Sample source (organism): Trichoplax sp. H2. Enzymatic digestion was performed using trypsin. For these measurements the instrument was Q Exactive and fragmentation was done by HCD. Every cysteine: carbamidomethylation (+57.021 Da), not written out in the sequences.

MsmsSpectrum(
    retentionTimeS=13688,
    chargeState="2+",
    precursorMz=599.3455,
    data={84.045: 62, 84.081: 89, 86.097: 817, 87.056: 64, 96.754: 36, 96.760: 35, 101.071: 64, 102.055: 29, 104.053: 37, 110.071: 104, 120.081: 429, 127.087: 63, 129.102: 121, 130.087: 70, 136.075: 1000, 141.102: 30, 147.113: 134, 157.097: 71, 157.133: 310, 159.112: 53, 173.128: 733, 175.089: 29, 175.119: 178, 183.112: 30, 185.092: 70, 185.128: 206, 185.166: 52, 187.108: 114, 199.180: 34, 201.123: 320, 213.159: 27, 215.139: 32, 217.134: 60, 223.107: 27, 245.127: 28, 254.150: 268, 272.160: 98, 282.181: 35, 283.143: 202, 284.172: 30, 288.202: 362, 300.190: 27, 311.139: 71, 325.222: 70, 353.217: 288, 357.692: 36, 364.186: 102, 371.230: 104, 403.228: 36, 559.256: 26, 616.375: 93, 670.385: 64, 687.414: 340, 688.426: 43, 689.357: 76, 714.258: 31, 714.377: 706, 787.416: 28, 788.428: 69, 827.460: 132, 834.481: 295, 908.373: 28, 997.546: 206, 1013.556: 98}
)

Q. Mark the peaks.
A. 86.097: L/I immonium; 157.133: a2+; 175.119: y1+; 185.128: b2+; 254.150: b3-H2O+; 272.160: b3+; 282.181: internal LSV-H2O; 288.202: y2+; 300.190: internal LSV; 353.217: b4-H2O+; 357.692: y6++; 371.230: b4+; 403.228: y3+; 714.377: y6+; 827.460: y7+; 1013.556: y9+

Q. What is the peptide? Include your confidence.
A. ALSVIPVDDLR
Estimated confidence: firm, 99%
Also possible: -
Apparently also in the isolation window: SLYFANTLIR (2+), giving 201.123: b2+; 364.186: b3+; 616.375: y5+; 687.414: y6+; 834.481: y7+; 997.546: y8+